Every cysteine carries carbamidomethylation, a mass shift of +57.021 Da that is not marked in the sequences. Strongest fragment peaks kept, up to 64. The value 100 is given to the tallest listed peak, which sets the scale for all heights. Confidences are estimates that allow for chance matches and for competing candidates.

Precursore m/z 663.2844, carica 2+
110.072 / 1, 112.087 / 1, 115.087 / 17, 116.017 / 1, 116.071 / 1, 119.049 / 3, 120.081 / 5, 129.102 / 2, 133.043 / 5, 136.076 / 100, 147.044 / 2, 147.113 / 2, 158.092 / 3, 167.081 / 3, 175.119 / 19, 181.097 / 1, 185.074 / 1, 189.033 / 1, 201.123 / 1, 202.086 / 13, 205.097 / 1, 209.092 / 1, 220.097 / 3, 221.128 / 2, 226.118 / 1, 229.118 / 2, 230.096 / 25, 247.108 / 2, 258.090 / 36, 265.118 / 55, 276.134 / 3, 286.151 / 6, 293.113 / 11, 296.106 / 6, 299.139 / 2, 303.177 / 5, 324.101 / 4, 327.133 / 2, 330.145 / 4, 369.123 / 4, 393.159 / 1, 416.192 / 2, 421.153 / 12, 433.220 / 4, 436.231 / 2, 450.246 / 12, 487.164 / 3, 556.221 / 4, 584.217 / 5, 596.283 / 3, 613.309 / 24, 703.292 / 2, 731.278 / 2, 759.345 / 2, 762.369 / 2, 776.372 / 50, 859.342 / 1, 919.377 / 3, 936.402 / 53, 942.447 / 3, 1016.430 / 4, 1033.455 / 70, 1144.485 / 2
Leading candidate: YEPCYYFQR
Estimated confidence: 0.99
Modified residues: only the fixed ones | Elemental formula: C62H80N14O17S | Share of listed intensity explained: 86% | Bonds covered: 7 of 8 | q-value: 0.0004
Annotated peaks:
ion	m/z
imm(Y)	136.08
y7	1033.46
a2	265.12
y6	936.40
y5	776.37
internal PC	258.09
internal PC-CO	230.10
y4	613.31
y1	175.12
y3	450.25
internal PCY	421.15
b2	293.11
internal CY-CO	296.11
y2-NH3	286.15
y2	303.18
imm(C(cam))	133.04
imm(F)	120.08
internal PCYY	584.22
y3-NH3	433.22
internal CY	324.10
y7-NH3	1016.43
y6-NH3	919.38
internal CYY	487.16
internal FQ	276.13
y1-NH3	158.09
y4-NH3	596.28
internal YY	327.13
y5-NH3	759.35
y8-H2O	1144.49
internal YY-CO	299.14
imm(R-NH3)	112.09
internal PCYYFQ	859.34

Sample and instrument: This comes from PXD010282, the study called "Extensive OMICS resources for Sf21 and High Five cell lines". Species listed for the study: Spodoptera frugiperda and Trichoplusia ni. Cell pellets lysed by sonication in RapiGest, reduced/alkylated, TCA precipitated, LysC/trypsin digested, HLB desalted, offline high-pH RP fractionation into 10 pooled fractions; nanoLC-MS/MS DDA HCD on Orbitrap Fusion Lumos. Experimental condition: strain: Sf21; material: cells; extract: tryptic peptides, high pH reversed-phase prefractionated; method: MaxQuant Andromeda peak list, HCD FTMS. Proteins were proteolysed with trypsin. Processing: isotope clusters collapsed and converted to charge 1; other peaks left as measured.